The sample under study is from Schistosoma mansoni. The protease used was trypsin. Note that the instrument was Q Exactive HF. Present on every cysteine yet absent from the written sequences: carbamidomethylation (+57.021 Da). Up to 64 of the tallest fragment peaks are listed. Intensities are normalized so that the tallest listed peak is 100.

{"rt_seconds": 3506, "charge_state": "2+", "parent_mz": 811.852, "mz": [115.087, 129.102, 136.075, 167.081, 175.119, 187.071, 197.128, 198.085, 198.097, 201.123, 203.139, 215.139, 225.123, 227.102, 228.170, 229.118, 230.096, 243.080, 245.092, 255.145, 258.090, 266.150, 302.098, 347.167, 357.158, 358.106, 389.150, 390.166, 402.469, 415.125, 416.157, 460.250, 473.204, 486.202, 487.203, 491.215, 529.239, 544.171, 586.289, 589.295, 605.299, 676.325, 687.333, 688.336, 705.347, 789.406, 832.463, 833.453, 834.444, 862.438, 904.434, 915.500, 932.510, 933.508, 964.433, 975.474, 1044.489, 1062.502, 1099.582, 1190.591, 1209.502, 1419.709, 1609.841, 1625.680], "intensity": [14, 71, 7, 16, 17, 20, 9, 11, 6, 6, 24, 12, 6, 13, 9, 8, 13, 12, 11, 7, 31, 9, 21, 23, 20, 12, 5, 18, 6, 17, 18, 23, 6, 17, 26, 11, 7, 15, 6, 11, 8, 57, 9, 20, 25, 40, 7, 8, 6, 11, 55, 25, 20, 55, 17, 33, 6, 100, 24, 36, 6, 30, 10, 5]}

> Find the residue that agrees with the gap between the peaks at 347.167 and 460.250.
The peaks are 113.083 apart, matching leucine or isoleucine (L/I) with residue mass 113.084.

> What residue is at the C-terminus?
R = arginine.

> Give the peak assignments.
175.119 → y1
243.080 → b2-17
302.098 → int(DGE)
347.167 → y3
358.106 → b3-17
415.125 → b4-17
460.250 → y4
544.171 → b5-17
589.295 → y5
676.325 → y6
789.406 → y7
904.434 → y8
975.474 → y9
1044.489 → y10-18
1062.502 → y10

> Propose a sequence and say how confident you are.
QMDGESADISEIGDR
How sure: 0.99

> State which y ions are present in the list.
y1, y3, y4, y5, y6, y7, y8, y9 and y10.

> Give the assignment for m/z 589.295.
Identity of m/z 589.295: y5 - the last 5 residues (EIGDR), charge 1+.

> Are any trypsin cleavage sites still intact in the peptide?
No missed sites.